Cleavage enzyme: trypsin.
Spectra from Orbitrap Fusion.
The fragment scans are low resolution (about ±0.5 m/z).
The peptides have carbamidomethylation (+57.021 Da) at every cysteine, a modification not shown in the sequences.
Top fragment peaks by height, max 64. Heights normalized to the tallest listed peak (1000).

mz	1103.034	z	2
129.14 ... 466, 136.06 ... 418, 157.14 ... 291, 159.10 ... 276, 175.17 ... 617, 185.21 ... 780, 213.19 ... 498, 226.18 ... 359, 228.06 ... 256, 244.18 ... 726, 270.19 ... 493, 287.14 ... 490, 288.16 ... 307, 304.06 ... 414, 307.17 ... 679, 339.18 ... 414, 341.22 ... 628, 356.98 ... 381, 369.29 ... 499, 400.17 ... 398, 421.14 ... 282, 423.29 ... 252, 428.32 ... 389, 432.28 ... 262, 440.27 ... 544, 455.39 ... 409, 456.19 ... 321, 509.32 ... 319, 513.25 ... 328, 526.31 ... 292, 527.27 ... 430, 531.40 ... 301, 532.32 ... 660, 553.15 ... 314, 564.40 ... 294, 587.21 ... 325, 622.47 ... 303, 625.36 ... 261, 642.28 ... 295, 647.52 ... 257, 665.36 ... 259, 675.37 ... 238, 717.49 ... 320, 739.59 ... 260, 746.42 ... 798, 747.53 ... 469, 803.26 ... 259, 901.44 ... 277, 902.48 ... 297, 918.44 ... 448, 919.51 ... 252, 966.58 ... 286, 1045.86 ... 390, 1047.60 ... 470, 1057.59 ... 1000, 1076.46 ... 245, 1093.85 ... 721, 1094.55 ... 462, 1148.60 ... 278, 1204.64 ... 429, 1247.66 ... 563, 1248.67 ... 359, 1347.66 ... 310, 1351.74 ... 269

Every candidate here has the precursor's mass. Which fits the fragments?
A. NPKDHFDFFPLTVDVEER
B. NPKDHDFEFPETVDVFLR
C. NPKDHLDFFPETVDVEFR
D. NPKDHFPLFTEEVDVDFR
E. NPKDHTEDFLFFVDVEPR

The answer is A.

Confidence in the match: 0.99
Assignments:
y1-H2O 157.14
y1 175.17
y2 304.06
b4 455.39
y4 532.32
a5 564.40
y5 647.52
y6 746.42
y6+i 747.53
y9 1057.59
parent-H2O(2+) 1093.85
b9 1148.60
y10 1204.64
y11 1351.74